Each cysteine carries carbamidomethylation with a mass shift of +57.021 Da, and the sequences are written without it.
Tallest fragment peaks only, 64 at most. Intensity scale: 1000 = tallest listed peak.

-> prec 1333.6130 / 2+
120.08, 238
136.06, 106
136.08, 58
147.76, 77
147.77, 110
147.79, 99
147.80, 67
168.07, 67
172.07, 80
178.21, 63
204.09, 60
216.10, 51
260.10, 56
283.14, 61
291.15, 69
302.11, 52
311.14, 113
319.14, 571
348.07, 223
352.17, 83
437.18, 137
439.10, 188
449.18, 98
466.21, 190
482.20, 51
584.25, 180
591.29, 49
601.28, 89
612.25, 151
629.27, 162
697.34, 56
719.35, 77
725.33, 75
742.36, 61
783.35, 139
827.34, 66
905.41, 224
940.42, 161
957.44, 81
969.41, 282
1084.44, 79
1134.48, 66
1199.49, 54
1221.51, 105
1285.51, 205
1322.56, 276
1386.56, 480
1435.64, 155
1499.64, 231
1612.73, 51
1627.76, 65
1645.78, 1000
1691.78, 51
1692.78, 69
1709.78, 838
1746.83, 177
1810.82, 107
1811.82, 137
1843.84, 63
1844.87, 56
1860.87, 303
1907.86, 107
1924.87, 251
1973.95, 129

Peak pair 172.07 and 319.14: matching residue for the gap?
With a residue mass of 147.07, phenylalanine (F) matches the gap of 147.07.

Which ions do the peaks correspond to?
{"783.35": "y(7)", "969.41": "y(9)", "1084.44": "y(10)", "1285.51": "y(12)", "1386.56": "y(13)", "1499.64": "y(14)", "1612.73": "y(15)", "1709.78": "y(16)", "1810.82": "y(17)", "1924.87": "y(18)", "172.07": "b(2)", "319.14": "b(3)", "466.21": "b(4)", "629.27": "b(5)", "742.36": "b(6)", "957.44": "b(8)", "591.29": "y(5)-64", "719.35": "y(7)-64", "905.41": "y(9)-64", "1134.48": "y(11)-64", "1221.51": "y(12)-64", "1322.56": "y(13)-64", "1435.64": "y(14)-64", "1645.78": "y(16)-64", "1691.78": "y(16)-18", "1746.83": "y(17)-64", "1860.87": "y(18)-64", "1907.86": "y(18)-17", "1973.95": "y(19)-64", "302.11": "b(3)-17", "449.18": "b(4)-17", "612.25": "b(5)-17", "725.33": "b(6)-17", "940.42": "b(8)-17", "291.15": "a(3)", "601.28": "a(5)", "216.10": "int. NT", "283.14": "int. FY-28", "311.14": "int. FY", "352.17": "int. GFF", "120.08": "immonium F", "136.08": "immonium Y", "1692.78": "y(16)-18 isotope", "1811.82": "y(17) isotope"}

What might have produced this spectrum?
NGFFYINTPIITSNDGEGAGEM[Oxidation]FR (confident)

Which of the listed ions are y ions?
y7, y9, y10, y12, y13, y14, y15, y16, y17 and y18.

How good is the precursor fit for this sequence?
The theoretical m/z is 1333.6132, which gives an error of -0.2 ppm.

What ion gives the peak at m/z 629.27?
The signal at m/z 629.27 corresponds to b(5), namely the first 5 residues (NGFFY), charge 1+.

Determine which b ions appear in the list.
b2, b3, b4, b5, b6 and b8.